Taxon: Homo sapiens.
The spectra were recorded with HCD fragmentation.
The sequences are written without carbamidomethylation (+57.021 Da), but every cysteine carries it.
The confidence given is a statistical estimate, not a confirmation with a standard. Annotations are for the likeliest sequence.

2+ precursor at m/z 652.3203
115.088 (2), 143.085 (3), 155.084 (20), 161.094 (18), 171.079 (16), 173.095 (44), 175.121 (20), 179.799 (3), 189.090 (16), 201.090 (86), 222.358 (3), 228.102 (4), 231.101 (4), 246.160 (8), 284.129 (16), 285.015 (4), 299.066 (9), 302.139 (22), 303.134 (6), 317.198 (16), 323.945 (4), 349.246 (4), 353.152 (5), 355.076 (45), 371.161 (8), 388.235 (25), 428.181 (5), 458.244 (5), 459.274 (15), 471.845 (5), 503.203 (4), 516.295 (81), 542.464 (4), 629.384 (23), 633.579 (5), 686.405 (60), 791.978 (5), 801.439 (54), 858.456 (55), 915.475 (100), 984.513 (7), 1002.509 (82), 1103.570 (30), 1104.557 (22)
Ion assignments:
| m/z | ion |
|---|---|
| 175.121 | y1 |
| 246.160 | y2 |
| 317.198 | y3 |
| 388.235 | y4 |
| 459.274 | y5 |
| 516.295 | y6 |
| 629.384 | y7 |
| 686.405 | y8 |
| 801.439 | y9 |
| 858.456 | y10 |
| 915.475 | y11 |
| 458.244 | y11++ |
| 1002.509 | y12 |
| 1103.570 | y13 |
| 201.090 | b2 |
| 302.139 | b3 |
| 284.129 | b3-H2O |
| 371.161 | b4-H2O |
| 428.181 | b5-H2O |
| 173.095 | a2 |
| 115.088 | internal AA-CO |
| 143.085 | internal AA |
| 161.094 | internal TS-CO |
| 171.079 | internal TS-H2O |
| 189.090 | internal TS |
| 231.101 | internal ET |
| 303.134 | internal TSGG |
Best candidate: AETSGGN(deam)GLGAAAAR
Posterior probability: 99%
Calculated monoisotopic mass: 1302.6164 Da
Mass error: +7.4 ppm
Bond coverage: 13 of 14